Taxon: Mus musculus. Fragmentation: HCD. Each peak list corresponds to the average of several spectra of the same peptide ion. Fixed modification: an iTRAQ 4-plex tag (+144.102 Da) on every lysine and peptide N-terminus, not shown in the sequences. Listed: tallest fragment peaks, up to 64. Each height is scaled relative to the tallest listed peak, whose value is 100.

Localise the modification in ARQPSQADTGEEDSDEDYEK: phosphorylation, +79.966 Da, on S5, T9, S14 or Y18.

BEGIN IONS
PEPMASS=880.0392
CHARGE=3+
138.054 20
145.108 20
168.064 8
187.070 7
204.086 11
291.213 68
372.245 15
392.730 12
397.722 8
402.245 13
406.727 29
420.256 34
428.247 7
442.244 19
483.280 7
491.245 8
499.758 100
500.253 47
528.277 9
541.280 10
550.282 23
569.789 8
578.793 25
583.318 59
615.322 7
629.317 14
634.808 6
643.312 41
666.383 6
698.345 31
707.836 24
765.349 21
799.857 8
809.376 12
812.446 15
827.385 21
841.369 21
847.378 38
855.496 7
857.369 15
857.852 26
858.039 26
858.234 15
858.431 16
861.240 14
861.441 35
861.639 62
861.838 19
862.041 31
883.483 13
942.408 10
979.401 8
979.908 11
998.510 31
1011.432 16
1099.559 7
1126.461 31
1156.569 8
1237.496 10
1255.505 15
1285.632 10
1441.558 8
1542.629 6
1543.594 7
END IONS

S14, not Y18, is consistent with y3 at 583.318, y4 at 698.345 and y5 at 827.385. Ion evidence (b10++ at 578.793, b11++ at 643.312 and b12++ at 707.836) fits S14, not T9. Ion evidence (b8++ at 499.758, b11++ at 643.312 and b8 at 998.510) fits S14, not S5. The peptide is ARQPSQADTGEEDS[Phospho]DEDYEK, with the modification on S14.

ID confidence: firm, 99%
Ion assignments:
145.11 → tag ion
187.07 → internal-AD
291.21 → y1
372.25 → b2
397.72 → b6-H2O++
402.25 → y2-H2O
406.73 → b6++
420.26 → y2
442.24 → b7++
483.28 → b3-NH3
491.25 → b8-NH3++
499.76 → b8++
500.25 → b8++ M+1
541.28 → b9-H2O++
550.28 → b9++
569.79 → b10-H2O++
578.79 → b10++
583.32 → y3
643.31 → b11++
666.38 → b5-H2O
698.35 → y4
707.84 → b12++
765.35 → b13++
799.86 → b14-H3PO4++
809.38 → y5-H2O
812.45 → b6
827.39 → y5
847.38 → precursor-H3PO4+++
855.50 → a7
857.37 → b15-H3PO4++
883.48 → b7
942.41 → y6
979.40 → b17-H3PO4++
979.91 → b17-H3PO4++ M+1
998.51 → b8
1011.43 → y7-H3PO4
1099.56 → b9
1126.46 → y8-H3PO4
1156.57 → b10
1255.51 → y9-H3PO4
1285.63 → b11
1441.56 → y11-H3PO4